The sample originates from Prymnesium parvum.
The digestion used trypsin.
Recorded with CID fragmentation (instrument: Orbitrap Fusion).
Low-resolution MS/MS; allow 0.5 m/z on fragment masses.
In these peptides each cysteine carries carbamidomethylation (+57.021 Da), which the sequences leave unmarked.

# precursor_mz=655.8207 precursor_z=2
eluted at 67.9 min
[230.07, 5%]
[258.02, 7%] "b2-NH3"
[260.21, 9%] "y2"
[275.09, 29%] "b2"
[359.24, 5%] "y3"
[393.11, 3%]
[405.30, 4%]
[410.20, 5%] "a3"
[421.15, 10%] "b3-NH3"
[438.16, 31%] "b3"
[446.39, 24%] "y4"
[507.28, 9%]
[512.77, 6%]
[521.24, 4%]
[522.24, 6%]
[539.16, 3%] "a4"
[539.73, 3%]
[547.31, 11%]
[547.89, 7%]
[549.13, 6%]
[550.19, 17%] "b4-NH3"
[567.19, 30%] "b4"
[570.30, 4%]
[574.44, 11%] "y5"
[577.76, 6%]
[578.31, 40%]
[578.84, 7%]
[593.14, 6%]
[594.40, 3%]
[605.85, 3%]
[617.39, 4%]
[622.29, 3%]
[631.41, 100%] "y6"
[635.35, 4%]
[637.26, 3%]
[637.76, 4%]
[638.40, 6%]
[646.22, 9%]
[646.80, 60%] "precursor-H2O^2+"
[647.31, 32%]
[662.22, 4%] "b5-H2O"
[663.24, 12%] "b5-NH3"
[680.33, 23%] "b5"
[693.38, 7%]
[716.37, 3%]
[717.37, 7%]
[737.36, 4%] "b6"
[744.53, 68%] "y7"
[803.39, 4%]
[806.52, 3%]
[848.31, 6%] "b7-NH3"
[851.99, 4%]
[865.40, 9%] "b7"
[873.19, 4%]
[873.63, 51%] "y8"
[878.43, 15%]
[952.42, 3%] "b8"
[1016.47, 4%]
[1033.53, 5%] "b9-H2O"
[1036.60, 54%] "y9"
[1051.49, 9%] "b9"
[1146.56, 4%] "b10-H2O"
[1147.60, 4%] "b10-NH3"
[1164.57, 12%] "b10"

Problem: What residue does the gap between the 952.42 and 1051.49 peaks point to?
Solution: They sit 99.07 apart, and that matches valine (V) (residue mass 99.07).

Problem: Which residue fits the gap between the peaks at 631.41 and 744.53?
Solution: Here the gap is 113.12, a match for leucine or isoleucine (L/I) with its residue mass of 113.08.

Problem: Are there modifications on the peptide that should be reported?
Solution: No reportable modification.

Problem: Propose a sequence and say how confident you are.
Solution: CNYELGQSVLK, 0.99

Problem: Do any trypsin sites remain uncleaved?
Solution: Count: 0.

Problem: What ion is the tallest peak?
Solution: m/z: 631.41 | Ion: y6 | Description: the last 6 residues (GQSVLK), charge 1+

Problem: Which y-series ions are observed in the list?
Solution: y2, y3, y4, y5, y6, y7, y8 and y9.

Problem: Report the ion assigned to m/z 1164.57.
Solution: The ion b10 accounts for m/z 1164.57: the first 10 residues (CNYELGQSVL), charge 1+.